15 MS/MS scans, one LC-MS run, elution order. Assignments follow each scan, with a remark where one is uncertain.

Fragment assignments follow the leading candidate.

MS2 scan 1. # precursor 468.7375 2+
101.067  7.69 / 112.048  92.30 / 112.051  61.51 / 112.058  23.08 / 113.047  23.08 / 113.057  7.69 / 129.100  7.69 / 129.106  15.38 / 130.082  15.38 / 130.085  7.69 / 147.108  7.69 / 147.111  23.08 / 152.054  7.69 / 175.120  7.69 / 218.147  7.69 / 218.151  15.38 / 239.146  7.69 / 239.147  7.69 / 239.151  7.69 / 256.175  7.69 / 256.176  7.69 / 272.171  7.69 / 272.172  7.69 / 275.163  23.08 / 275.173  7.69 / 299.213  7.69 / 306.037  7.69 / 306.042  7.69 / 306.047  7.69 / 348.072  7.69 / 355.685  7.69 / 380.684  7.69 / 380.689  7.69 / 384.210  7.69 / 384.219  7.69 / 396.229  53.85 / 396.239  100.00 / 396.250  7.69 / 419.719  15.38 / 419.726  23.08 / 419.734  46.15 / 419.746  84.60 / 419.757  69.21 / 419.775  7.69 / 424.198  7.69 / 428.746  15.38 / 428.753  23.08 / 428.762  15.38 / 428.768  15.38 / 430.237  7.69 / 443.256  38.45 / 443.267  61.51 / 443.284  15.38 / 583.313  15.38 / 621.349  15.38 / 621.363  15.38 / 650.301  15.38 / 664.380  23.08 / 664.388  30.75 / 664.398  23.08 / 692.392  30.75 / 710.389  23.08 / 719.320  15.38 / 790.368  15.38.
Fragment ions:
y1 147.111
y2 218.151
y3 275.173
y5 443.256
b2 256.176
b7 719.320
b8 790.368
y1-NH3 130.085
y7-H3PO4 583.313
b2-NH3 239.151
b4-H3PO4 396.239
b7-H3PO4 621.349
b8-H3PO4 692.392
a3 299.213
parent-H3PO4²⁺ 419.746
Possible identities:
1. VRAS[Phospho]PAGAK (leaning)

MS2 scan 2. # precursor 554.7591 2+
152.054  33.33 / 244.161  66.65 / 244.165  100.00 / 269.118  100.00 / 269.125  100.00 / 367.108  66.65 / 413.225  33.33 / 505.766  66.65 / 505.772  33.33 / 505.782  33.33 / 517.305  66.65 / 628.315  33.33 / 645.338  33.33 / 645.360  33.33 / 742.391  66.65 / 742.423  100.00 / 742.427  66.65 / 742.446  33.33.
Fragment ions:
y2 244.165
y5 517.305
y6 645.360
y7 742.423
b4 367.108
y8-H3PO4²⁺ 413.225
b4-H3PO4 269.125
parent-H3PO4²⁺ 505.766
Possible identities:
1. GAGT[Phospho]PQATTPK (fairly confident)

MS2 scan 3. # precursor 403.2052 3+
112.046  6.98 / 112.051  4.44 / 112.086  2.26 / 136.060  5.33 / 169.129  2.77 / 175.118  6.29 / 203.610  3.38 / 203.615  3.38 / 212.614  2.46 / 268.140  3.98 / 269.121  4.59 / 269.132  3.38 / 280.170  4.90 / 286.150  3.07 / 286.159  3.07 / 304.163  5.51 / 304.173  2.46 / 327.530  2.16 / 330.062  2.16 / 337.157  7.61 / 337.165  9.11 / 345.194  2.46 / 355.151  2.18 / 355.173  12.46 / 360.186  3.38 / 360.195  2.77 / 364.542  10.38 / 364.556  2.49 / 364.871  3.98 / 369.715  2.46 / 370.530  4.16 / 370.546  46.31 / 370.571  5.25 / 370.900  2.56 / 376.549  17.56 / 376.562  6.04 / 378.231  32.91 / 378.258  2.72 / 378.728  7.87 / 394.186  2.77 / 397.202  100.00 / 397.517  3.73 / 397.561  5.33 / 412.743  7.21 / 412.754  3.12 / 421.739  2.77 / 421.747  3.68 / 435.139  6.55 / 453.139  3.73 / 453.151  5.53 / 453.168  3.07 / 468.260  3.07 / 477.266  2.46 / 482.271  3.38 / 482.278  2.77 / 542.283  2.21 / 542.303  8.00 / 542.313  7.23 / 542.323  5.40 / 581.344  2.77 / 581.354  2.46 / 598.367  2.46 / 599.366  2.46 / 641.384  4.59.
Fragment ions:
y1 175.118
y2 304.163
y4²⁺ 280.170
y6²⁺ 378.231
b2 286.150
b3 453.151
y4-NH3 542.303
y6-NH3²⁺ 369.715
y7-H3PO4²⁺ 412.743
b2-H2O 268.140
b3-H3PO4 355.173
b3-H2O 435.139
b6-H2O²⁺ 394.186
b8-H3PO4²⁺ 468.260
parent-H3PO4³⁺ 370.546
parent-H2O³⁺ 397.202
internal PVRVE 581.344
immonium R-NH3 112.086
Possible identities:
1. ERS[Phospho]PVRVER (leaning)

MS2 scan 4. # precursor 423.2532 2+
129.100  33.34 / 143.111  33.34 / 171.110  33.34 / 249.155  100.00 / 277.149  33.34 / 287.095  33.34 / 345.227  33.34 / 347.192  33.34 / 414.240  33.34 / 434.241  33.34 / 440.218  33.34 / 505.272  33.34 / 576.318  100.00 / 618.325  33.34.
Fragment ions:
y4 434.241
y5 505.272
y6 576.318
b2 171.110
parent-H2O²⁺ 414.240
Possible identities:
1. GLVAATASR (fairly confident)

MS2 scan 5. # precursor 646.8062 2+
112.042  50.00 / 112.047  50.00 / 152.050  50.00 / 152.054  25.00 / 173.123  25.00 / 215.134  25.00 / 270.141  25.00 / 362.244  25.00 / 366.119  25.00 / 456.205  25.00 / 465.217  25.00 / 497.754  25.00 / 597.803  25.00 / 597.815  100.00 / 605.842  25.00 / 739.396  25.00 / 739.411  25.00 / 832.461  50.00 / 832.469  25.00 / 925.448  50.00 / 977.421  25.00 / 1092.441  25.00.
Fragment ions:
y3 362.244
y6 739.396
y8 925.448
y9 1092.441
y9-H3PO4²⁺ 497.754
b3-H3PO4 270.141
b5-H3PO4 456.205
parent-H3PO4²⁺ 597.803
Possible identities:
1. SIS[Phospho]GEYDVSKK (tentative)
2. S[Phospho]ISGEYDVSKK (doubtful)
The doubt is over which residue is modified.

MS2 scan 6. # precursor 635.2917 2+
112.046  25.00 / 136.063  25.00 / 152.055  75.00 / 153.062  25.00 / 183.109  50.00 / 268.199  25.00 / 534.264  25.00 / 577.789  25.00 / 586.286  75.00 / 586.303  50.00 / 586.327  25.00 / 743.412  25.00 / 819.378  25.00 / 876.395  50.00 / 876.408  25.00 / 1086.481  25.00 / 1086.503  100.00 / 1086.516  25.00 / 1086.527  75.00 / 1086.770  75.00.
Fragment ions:
y5 534.264
y8 819.378
y9 876.395
b2-H3PO4 183.109
parent-H3PO4²⁺ 586.286
Possible identities:
1. LS[Phospho]IGGNNNSASR (fairly confident)

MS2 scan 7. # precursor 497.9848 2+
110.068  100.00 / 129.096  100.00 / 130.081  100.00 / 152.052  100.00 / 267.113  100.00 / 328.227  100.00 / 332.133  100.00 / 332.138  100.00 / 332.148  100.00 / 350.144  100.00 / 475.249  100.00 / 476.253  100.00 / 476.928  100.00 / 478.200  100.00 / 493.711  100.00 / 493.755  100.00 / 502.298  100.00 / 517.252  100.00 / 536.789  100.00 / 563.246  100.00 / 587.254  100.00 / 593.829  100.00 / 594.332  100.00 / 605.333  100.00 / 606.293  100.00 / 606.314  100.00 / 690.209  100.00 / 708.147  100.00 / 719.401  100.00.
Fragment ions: -
Possible identities: unknown

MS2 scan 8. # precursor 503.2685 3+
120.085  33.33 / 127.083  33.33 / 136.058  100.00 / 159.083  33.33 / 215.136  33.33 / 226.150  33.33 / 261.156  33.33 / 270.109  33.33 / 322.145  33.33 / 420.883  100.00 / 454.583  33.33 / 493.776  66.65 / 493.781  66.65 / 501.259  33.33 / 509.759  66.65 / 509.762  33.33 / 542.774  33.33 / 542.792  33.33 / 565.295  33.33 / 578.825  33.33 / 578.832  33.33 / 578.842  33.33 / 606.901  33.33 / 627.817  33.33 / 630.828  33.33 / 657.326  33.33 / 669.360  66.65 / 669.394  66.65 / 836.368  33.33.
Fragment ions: -
Possible identities: no confident match

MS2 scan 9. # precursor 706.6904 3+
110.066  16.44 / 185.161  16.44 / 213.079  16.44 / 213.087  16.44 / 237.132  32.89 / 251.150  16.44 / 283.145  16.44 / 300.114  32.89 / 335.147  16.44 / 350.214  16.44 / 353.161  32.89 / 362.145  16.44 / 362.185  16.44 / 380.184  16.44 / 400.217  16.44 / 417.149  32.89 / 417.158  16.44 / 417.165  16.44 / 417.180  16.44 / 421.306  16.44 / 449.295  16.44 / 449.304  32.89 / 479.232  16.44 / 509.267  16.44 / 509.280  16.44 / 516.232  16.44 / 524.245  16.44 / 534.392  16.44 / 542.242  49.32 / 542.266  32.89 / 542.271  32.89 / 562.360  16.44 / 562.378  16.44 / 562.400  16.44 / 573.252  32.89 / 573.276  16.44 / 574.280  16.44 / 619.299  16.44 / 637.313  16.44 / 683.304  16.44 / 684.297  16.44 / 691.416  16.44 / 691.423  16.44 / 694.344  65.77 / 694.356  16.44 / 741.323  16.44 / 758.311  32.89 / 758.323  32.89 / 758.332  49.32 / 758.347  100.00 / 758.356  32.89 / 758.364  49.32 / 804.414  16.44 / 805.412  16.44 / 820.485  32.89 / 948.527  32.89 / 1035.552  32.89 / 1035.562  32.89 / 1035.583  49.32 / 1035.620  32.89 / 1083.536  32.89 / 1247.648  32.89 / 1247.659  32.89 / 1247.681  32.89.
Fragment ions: -
Possible identities: no peptide assigned

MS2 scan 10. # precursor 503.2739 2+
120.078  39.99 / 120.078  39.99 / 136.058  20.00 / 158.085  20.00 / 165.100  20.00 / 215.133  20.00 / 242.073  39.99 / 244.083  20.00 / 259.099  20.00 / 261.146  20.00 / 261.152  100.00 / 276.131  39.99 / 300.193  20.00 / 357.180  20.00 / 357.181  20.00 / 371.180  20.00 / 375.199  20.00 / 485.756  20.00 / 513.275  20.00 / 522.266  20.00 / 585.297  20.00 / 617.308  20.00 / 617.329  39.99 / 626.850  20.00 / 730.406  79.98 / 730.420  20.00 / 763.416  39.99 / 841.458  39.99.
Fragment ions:
y2 261.152
y5 617.329
y6 730.406
b2 276.131
y7-NH3 841.458
internal QLD 357.180
immonium F 120.078
Possible identities:
1. FQLDQLNK (tentative)

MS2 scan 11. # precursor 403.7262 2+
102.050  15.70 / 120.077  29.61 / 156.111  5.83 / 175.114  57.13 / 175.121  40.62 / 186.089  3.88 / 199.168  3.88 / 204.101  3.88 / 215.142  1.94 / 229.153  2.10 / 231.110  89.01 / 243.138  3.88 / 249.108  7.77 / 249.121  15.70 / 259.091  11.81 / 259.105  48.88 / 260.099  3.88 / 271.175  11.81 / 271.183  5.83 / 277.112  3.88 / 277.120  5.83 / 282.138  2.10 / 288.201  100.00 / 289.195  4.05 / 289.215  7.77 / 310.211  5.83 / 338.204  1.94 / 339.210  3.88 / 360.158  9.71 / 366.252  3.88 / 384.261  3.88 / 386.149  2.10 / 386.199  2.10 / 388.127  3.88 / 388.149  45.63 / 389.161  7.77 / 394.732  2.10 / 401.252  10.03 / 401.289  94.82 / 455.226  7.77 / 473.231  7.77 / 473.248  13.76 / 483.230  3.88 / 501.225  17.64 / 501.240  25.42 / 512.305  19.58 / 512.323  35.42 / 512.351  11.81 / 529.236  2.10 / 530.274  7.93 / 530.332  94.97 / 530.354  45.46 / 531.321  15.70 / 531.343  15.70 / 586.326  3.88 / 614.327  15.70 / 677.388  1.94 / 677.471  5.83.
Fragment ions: -
Possible identities: no peptide assigned

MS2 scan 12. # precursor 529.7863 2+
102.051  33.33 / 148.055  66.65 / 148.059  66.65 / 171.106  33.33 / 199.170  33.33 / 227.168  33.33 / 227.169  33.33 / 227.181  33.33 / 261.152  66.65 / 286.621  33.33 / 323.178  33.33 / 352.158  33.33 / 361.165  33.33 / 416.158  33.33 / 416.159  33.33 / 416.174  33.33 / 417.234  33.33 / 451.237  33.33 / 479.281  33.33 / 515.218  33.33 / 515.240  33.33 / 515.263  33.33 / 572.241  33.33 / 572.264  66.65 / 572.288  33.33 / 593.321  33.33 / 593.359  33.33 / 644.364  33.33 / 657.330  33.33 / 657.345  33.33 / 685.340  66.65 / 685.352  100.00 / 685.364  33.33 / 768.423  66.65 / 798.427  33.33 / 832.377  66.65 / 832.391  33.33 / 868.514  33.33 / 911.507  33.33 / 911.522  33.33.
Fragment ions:
y1 148.059
y4 417.234
y9 832.391
b9 798.427
b10 911.507
Possible identities:
1. ILPGGGM[Oxidation]VGLE (leaning)

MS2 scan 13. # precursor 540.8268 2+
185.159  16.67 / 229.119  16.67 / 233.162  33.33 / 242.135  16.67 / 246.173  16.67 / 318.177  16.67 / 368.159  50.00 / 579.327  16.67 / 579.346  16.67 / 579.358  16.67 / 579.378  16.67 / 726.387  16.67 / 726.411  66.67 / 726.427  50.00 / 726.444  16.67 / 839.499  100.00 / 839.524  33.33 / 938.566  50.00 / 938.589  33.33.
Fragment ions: -
Possible identities: no confident match

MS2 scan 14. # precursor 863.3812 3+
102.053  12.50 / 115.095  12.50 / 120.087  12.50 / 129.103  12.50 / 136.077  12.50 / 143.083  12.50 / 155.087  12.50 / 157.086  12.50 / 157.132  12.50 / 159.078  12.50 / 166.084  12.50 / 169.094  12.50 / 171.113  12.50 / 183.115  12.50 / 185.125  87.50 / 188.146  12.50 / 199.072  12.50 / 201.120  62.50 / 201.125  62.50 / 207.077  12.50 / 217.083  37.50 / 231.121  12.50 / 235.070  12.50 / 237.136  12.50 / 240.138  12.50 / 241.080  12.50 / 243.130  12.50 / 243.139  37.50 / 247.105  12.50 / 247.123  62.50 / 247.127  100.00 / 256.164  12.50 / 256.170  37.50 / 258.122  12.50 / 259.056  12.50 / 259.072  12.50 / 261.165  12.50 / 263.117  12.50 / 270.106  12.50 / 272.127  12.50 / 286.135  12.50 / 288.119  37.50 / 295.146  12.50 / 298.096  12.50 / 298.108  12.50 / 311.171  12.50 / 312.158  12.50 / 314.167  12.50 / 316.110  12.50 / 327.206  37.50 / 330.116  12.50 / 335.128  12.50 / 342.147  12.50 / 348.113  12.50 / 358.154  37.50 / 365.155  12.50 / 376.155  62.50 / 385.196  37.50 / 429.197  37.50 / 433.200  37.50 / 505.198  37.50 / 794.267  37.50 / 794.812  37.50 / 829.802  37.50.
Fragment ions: -
Possible identities: no peptide assigned

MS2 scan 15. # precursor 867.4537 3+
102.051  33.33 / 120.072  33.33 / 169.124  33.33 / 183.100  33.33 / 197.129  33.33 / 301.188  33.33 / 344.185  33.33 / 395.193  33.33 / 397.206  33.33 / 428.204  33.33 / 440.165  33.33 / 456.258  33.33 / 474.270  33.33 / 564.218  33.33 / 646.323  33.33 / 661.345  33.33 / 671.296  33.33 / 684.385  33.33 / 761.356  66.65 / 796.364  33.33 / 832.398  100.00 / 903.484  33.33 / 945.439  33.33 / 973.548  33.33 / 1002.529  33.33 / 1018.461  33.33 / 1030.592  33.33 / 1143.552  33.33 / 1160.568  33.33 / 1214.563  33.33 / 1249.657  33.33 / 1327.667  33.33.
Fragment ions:
y4 474.270
y6 646.323
y7 761.356
y8 832.398
y12 1160.568
b7 671.296
b12 1214.563
b13 1327.667
y4-H2O 456.258
y12-NH3 1143.552
Possible identities:
1. LGDGDVNPALDFLIGTGLADGDEAVR (fairly confident)

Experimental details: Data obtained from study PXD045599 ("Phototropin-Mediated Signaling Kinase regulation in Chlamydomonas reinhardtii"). The sample is from Chlamydomonas reinhardtii. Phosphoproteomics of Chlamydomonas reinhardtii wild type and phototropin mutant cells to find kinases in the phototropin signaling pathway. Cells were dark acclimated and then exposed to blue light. The peptides come from proteins digested with trypsin. The spectra were recorded on TripleTOF 5600.